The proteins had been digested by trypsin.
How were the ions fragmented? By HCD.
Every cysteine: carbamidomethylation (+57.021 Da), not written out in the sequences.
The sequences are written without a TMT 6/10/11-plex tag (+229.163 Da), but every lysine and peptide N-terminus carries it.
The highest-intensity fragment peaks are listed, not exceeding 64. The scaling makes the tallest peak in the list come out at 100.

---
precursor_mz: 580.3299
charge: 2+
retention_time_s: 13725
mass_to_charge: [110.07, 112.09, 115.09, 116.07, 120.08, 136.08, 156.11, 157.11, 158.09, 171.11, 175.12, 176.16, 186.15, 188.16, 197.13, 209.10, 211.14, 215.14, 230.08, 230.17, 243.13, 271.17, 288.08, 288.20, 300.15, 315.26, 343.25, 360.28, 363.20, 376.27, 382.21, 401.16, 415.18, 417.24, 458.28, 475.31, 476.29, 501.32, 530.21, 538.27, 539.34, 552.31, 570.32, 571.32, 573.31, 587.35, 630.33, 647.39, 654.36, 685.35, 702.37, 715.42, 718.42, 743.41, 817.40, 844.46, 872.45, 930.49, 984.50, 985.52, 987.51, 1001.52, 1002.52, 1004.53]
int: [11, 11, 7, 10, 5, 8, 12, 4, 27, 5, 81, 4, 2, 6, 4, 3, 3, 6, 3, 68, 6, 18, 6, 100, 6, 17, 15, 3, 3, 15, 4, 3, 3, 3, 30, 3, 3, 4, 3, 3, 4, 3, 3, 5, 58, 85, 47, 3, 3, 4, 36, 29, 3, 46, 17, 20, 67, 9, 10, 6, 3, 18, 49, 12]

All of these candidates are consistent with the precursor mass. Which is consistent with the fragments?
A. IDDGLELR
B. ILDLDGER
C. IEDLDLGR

A, IDDGLELR. The b and y ions that match come to 12 for A, 4 for B and 4 for C.

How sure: 99%
Ion assignments: {"R-NH3 immonium": 112.09, "y(1)-H2O": 157.11, "y(1)-NH3": 158.09, "int(GL)": 171.11, "y(1)": 175.12, "int(LE-CO)": 215.14, "tag ion": 230.17, "int(LE)": 243.13, "y(2)-NH3": 271.17, "int(DDG)": 288.08, "y(2)": 288.20, "int(GLE)": 300.15, "a(1)": 315.26, "b(1)": 343.25, "int(DDGL)": 401.16, "int(DGLE)": 415.18, "y(3)": 417.24, "b(2)": 458.28, "y(5)-NH3": 570.32, "p-H2O++": 571.32, "b(3)": 573.31, "y(5)": 587.35, "b(4)": 630.33, "y(6)-NH3": 685.35, "y(6)": 702.37, "a(5)": 715.42, "b(5)": 743.41, "y(7)": 817.40, "a(6)": 844.46, "b(6)": 872.45}